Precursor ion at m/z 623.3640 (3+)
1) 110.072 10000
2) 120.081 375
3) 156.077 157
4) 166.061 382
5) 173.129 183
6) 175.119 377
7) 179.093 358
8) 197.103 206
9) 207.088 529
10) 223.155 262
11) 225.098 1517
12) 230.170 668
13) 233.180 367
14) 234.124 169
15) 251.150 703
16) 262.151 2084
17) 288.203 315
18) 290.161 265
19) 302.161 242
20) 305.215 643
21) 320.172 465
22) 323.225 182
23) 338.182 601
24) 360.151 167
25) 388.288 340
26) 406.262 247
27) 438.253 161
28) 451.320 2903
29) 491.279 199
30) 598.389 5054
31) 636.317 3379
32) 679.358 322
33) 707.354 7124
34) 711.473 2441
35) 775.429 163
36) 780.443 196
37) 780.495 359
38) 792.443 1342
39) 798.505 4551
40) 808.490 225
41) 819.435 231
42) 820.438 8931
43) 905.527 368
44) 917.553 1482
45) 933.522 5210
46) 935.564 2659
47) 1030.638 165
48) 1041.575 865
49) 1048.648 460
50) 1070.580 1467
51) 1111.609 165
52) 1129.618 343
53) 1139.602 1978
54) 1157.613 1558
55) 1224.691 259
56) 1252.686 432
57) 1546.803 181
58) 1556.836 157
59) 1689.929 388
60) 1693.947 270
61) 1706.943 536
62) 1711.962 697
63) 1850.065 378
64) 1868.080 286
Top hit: (tmtpro)-TDDAIIHSIFK(tmtpro)
Match confidence: 0.99
Mods: a TMTpro tag on the N-terminus and a TMTpro tag on K11; Mass error: +0.1 ppm; Share of listed intensity explained: 86%; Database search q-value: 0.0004; Source protein: Transportin-3 (TNPO3, A0A9F5JAZ2); Organism: Python bivittatus; Residues whose order the peaks leave open: none
Interpreted peaks: imm(H) 110.072, imm(F) 120.081, internal-HS-CO 197.103, internal-HS-H2O 207.088, internal-IH-CO 223.155, internal-HS 225.098, internal-IH 251.150, intact tag 305.215, internal-IHS-H2O 320.172, internal-IHS 338.182, b1 406.262, y1 451.320, y2 598.389, b3 636.317, a4 679.358, b4 707.354, y3 711.473, y4-H2O 780.495, a5 792.443, y4 798.505, b5 820.438, a6 905.527, y5-H2O 917.553, b6 933.522, y5 935.564, y6-H2O 1030.638, y6 1048.648, b7 1070.580, a8 1129.618, b8-H2O 1139.602, b8 1157.613, b9-H2O 1252.686, precursor 1868.080

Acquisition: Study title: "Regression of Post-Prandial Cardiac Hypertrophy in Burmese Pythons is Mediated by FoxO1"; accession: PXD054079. Organism(s): Python bivittatus. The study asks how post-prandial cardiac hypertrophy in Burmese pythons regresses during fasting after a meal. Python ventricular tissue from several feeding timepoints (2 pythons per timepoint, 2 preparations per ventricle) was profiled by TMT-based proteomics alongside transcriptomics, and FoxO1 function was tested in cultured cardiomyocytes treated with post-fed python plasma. The sample: material: heart ventricle tissue; mixed: pooled feeding timepoints (TMT multiplex). Digested with trypsin. Mass spectrometer used: Q Exactive HF-X. Where isotope peaks gave a fragment's charge, it was converted to its singly charged m/z.